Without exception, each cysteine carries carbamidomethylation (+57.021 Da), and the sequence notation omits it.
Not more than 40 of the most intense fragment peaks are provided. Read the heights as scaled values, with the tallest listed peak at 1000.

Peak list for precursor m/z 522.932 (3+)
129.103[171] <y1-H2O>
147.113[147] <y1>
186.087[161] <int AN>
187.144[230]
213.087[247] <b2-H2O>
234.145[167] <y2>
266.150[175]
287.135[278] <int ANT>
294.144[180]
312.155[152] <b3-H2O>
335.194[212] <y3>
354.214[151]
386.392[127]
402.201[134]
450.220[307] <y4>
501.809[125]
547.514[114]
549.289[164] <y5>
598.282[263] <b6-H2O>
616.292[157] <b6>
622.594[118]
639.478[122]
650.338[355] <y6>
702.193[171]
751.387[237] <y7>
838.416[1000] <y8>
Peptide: ETVANTISTTVDTSK (confidence 99%)
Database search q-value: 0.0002
Source protein: Perilipin-4-like isoform X1 (LOC113502218, A0A7E5WFK9)
Location: 328-342
Taxon: Trichoplusia ni
Order not fixed by the main ion series: E1-T6

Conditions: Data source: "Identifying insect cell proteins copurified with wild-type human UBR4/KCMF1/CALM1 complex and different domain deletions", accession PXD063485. Material from Trichoplusia ni was analysed. Recorded for this sample: strain: High Five cells; material: purified recombinant human UBR4/KCMF1/CALM1 complex with copurified insect proteins; extract: HisTrap affinity and size-exclusion purification. The digest was prepared with trypsin. The instrument in this experiment was Orbitrap Exploris 480; ions were fragmented by HCD.